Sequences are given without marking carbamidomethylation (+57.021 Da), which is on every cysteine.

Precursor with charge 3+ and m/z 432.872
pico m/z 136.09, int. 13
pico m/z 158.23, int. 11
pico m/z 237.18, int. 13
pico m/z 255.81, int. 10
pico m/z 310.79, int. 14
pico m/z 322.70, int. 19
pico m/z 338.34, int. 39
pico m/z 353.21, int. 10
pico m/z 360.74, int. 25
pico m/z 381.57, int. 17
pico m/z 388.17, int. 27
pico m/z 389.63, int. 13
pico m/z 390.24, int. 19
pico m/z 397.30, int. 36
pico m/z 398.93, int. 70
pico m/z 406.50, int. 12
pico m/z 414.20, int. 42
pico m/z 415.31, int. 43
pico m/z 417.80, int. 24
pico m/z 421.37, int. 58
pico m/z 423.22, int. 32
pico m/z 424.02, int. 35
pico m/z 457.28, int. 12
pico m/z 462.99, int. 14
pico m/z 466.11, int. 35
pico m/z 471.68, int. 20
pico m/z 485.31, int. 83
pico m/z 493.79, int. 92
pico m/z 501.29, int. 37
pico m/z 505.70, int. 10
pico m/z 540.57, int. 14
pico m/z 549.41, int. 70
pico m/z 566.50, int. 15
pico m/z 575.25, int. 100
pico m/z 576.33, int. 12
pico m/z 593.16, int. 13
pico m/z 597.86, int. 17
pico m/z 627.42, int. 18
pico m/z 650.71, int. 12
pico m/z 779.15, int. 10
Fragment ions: y2 = 338.34 | y3 = 501.29 | y7²⁺ = 493.79 | y8²⁺ = 575.25 | b6²⁺ = 398.93 | y8-H2O²⁺ = 566.50 | imm Y = 136.09
Proposed sequence: FYKENNYYR
ID confidence: 95%
Alternative assignments: none found
Formula: C61H81N15O17
Matched intensity: 31%
Cleavages seen: 4 of 8
Protein match: LexA repressor (lexA, A0A2T5IKB2)
Position in protein: 168-176
Observed mass: 1295.594 Da
Residues the ladder does not order: K3-N6, Y8-R9

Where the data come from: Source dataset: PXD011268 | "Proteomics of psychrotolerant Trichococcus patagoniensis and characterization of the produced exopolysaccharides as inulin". This one is from Trichococcus patagoniensis. Sample details: strain: DSM 18806T; material: cells; treatment: growth at 0 °C; extract: French press lysate, in-gel tryptic digest; fraction: gel slice d. Enzyme: trypsin. The instrument was LTQ Orbitrap, and the fragmentation method was CID. Expect fragment mass errors of up to 0.5 m/z.